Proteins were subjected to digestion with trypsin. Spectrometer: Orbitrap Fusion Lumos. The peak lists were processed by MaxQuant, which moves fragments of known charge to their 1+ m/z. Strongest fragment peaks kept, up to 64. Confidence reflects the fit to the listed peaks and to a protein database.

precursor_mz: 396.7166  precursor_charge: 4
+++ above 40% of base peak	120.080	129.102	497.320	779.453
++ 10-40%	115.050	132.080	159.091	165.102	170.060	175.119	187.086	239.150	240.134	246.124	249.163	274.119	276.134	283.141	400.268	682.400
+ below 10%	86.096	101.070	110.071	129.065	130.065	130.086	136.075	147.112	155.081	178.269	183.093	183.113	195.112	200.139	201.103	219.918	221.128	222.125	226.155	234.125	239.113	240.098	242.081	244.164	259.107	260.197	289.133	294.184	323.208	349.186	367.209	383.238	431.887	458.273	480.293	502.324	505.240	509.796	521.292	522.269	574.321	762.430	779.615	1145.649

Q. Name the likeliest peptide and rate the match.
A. SWFQQKPGQPPKR 99%

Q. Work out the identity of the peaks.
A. y1 175.119, y3 400.268, y4 497.320, y4^2 249.163, y6 682.400, y7 779.453, b2 274.119, y3-17 383.238, y4-17 480.293, y7-17 762.430, y9-17^2 509.796, a2 246.124, int PG 155.081, int PP 195.112, int KP 226.155, int FQ 276.134, int PGQ 283.141, int PPK 323.208, Imm-Q 101.070, Imm-F 120.080, Imm-W 159.091

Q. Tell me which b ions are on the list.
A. b2.